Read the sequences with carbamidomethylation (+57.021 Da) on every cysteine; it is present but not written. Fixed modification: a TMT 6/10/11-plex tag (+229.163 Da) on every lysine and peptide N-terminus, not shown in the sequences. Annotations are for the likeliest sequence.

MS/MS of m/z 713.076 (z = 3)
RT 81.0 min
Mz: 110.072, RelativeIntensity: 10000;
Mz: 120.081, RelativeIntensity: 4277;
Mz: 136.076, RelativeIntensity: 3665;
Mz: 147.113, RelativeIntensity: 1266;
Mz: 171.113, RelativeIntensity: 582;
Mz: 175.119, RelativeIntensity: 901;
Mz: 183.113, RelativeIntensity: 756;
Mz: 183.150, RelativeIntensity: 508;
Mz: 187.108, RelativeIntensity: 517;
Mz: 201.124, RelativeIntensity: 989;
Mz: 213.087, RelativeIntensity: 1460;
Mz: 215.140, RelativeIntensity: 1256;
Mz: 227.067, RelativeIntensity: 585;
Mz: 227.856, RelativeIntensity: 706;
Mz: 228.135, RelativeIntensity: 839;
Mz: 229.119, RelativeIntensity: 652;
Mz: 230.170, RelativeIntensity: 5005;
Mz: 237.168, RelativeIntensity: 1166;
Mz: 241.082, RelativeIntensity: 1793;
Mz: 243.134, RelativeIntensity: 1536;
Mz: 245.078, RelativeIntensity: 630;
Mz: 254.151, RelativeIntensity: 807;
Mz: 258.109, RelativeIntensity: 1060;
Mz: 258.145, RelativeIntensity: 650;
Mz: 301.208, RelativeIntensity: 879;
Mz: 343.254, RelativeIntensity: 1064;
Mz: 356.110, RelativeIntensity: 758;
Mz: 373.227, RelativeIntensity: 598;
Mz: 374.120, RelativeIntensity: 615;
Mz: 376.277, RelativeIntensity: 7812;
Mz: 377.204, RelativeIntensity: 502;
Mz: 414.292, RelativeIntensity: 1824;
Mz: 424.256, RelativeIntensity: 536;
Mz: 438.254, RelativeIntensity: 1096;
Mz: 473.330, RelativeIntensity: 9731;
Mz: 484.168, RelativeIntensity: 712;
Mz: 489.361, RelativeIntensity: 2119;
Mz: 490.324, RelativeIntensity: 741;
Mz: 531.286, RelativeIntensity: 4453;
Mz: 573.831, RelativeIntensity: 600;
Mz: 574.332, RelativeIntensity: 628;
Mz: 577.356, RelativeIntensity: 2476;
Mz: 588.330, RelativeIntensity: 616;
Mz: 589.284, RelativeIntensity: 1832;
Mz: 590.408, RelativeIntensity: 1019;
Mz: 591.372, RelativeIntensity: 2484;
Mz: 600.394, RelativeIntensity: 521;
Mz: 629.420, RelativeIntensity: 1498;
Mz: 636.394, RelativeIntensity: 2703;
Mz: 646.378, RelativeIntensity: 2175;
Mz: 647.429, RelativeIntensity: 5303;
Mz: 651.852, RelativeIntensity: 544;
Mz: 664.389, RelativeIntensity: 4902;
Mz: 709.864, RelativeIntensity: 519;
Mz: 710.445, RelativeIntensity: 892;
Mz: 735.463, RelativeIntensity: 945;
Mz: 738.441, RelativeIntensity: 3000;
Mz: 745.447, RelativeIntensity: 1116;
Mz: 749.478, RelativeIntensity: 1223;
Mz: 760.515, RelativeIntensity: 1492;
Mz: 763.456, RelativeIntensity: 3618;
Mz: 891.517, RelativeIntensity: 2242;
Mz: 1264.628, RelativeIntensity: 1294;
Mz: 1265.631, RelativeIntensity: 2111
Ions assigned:
ion	m/z
Y immonium	136.076
cleaved tag	230.170
b1	301.208
internal EED-H2O	356.110
internal EED	374.120
y1	376.277
b2	414.292
y2	489.361
b3	577.356
y3	590.408
y4-H2O	629.420
a4	636.394
b4-H2O	646.378
y4	647.429
b4	664.389
a5	735.463
b5-H2O	745.447
y5	760.515
b5	763.456
b6	891.517
b9	1264.628
Likeliest peptide: ALYSVQEEDLLGTIK (prob. 0.99)
Formula: C91[13C]8H163N19[15N]2O30; Share of listed intensity explained: 44%; Cleavages seen: 12 of 14; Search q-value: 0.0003; Protein match: GH01794p (Rcd5, Q9VZJ3); Position in protein: 319-333; Stretches of unproven order: E7-D9

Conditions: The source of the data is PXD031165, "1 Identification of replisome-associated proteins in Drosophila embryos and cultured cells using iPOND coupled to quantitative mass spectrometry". The sample under study is from Drosophila melanogaster. Enzyme used for proteolysis: trypsin. Acquired with HCD fragmentation.